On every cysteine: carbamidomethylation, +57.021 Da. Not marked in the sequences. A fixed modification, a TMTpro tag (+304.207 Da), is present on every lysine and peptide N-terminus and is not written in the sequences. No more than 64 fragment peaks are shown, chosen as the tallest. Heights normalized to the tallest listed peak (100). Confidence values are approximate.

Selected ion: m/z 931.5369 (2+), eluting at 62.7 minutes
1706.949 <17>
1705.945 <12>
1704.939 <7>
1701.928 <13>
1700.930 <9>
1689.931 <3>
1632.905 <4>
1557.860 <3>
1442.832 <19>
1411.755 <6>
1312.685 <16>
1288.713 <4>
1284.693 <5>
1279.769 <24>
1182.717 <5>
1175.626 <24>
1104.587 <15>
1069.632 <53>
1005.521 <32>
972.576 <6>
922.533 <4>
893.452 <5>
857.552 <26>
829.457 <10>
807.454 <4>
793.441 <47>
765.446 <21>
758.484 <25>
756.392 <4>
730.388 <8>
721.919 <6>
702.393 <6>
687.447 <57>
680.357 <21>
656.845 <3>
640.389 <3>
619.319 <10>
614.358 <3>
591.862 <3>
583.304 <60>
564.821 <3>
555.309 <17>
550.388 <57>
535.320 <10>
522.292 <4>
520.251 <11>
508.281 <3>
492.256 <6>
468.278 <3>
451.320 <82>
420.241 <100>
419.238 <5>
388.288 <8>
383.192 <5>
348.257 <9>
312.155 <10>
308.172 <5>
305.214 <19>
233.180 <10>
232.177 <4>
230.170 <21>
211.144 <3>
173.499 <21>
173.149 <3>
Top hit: DYPLPDVAHVK
Match probability: 99%
Lower-ranked matches: none close
Elemental formula: C74[13C]14H138N16[15N]4O23
Theoretical neutral mass: 1861.0595 Da
Precursor mass error: -0.1 ppm
Bond coverage: 10 of 10
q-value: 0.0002
Protein match: Cytochrome c oxidase subunit 4 isoform 1, mitochondrial (Cox4i1, P10888)
Peak annotations:
- 420.24: b1
- 451.32: y1
- 583.30: b2
- 687.45: y3
- 550.39: y2
- 1069.63: y7
- 793.44: b4
- 1005.52: b6
- 857.55: y5
- 758.48: y4
- 1279.77: y9
- 1175.63: b8
- 680.36: b3
- 765.45: a4
- 1442.83: y10
- 305.21: tag ion
- 555.31: a2
- 1312.69: b9
- 1104.59: b7
- 520.25: PDVAH internal
- 535.32: y7^2
- 312.16: PDV internal
- 619.32: PDVAHV internal
- 1411.76: b10
- 721.92: y10^2
- 972.58: y6
- 308.17: VAH internal
- 383.19: PDVA internal
- 1284.69: a9
- 1182.72: y8
- 522.29: PLPDV internal
- 922.53: precursor-H2O^2
- 656.85: b9^2
- 640.39: y9^2
- 211.14: PL internal
- 591.86: y8^2

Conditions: Organism(s): Rattus norvegicus. Experimental condition: material: whole brain. Digested with trypsin. The measurements used Orbitrap Fusion as the mass spectrometer and HCD for fragmentation.